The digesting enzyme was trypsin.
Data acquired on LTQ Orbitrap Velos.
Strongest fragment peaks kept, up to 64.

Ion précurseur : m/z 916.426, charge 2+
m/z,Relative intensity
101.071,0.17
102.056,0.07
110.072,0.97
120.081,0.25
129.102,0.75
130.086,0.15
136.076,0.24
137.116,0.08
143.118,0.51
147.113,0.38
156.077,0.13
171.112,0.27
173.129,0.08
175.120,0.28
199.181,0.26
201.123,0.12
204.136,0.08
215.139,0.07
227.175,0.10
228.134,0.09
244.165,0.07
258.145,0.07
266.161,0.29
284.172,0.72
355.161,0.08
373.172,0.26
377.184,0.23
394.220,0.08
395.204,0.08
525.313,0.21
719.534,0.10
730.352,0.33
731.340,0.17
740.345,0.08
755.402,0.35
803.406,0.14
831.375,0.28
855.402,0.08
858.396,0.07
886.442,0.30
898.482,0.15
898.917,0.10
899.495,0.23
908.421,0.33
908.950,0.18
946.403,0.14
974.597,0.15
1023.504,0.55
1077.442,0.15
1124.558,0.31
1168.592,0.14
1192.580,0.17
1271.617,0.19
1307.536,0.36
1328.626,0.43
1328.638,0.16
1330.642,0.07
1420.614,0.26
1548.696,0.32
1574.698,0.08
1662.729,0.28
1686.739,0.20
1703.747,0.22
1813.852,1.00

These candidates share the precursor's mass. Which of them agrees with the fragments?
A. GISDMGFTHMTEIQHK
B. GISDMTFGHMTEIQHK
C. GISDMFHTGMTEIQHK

GISDMGFTHMTEIQHK, choice A. Looking at matched b and y ions, we get 20 for A, 18 for B and 17 for C.

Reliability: 99%
Peak identities: immonium Q = 101.071, immonium E = 102.056, immonium H = 110.072, immonium F = 120.081, y1-H2O = 129.102, y1-NH3 = 130.086, a2 = 143.118, y1 = 147.113, b2 = 171.112, int(IS-CO) = 173.129, int(IS) = 201.123, b3 = 258.145, y2-H2O = 266.161, y2 = 284.172, b4-H2O = 355.161, b4 = 373.172, y3-H2O = 394.220, y3-NH3 = 395.204, y4 = 525.313, y12(2+) = 730.352, y6 = 755.402, y14(2+) = 831.375, y7 = 886.442, b9 = 946.403, y8 = 1023.504, b10 = 1077.442, y9 = 1124.558, y10 = 1271.617, b12 = 1307.536, y11 = 1328.638, b13 = 1420.614, b14 = 1548.696, y13 = 1574.698